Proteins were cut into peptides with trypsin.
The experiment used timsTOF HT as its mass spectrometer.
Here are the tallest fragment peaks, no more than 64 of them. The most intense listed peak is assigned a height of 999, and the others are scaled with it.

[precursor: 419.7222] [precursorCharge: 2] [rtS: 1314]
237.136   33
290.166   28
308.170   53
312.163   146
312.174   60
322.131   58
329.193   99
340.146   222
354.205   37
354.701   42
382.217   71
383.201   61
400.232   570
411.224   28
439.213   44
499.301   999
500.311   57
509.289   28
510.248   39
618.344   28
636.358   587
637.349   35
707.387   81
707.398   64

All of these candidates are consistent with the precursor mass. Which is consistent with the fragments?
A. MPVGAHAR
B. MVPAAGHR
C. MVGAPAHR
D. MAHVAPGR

Candidate D: MAHVAPGR.

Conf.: 99%
Identified fragments: {"y3": 329.193, "y4": 400.232, "y5": 499.301, "y6": 636.358, "y7": 707.398, "y7^2+": 354.205, "b3": 340.146, "b4": 439.213, "b5": 510.248, "y3-17": 312.163, "y4-17": 383.201, "b3-18": 322.131, "int(HV)": 237.136, "int(AHV)": 308.170}